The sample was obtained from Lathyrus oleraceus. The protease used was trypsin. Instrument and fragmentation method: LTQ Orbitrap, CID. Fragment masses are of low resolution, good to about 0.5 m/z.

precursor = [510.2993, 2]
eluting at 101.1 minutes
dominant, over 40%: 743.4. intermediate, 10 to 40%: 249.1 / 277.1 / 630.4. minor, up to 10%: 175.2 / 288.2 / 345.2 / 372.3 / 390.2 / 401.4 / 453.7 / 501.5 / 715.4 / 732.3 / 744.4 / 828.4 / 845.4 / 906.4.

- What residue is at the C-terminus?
  Arginine (R)

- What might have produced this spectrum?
  IYLDNLIR
Estimated probability: 0.99

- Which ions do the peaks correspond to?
  175.2 y1, 288.2 y2, 630.4 y5, 743.4 y6, 906.4 y7, 277.1 b2, 390.2 b3, 732.3 b6, 845.4 b7, 372.3 b3-H2O, 715.4 b6-NH3, 828.4 b7-NH3, 249.1 a2, 744.4 y6 13C

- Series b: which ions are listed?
  b2, b3, b6 and b7.

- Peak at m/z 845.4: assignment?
  Peak at m/z 845.4, assigned b7: the first 7 residues (IYLDNLI), charge 1+.